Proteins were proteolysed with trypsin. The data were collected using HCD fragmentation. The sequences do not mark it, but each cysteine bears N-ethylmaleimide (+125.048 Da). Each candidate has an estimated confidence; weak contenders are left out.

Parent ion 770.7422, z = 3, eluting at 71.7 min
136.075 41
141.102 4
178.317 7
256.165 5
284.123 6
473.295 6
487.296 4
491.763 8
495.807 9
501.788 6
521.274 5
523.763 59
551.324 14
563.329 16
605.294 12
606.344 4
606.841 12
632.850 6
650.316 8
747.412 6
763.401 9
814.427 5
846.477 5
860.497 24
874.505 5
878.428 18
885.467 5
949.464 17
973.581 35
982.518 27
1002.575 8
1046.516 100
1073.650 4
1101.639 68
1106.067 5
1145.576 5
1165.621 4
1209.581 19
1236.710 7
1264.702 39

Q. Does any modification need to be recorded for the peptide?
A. Reportable modification: yes; oxidation on M18.

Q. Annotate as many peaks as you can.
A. y9 1046.516 | b11 1101.639 | y9++ 523.763 | imm Y 136.075 | b12 1264.702 | b10 973.581 | y9-CH4SO 982.518 | b9 860.497 | y10 1209.581 | y7 878.428 | y8 949.464 | b6 563.329 | b11++ 551.324 | y10++ 605.294 | y6 763.401 | y5 650.316 | y9-CH4SO++ 491.763 | a12 1236.710 | b8 747.412 | int PAD 284.123 | b12++ 632.850 | y7-CH4SO 814.427 | y4 521.274 | y10-CH4SO 1145.576 | y8-CH4SO 885.467 | b3 256.165 | y20++ 1106.067 | b10++ 487.296 | a11 1073.650

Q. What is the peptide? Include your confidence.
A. VGVVAHPSLLQYPADIEM[Oxidation]LNK (99%)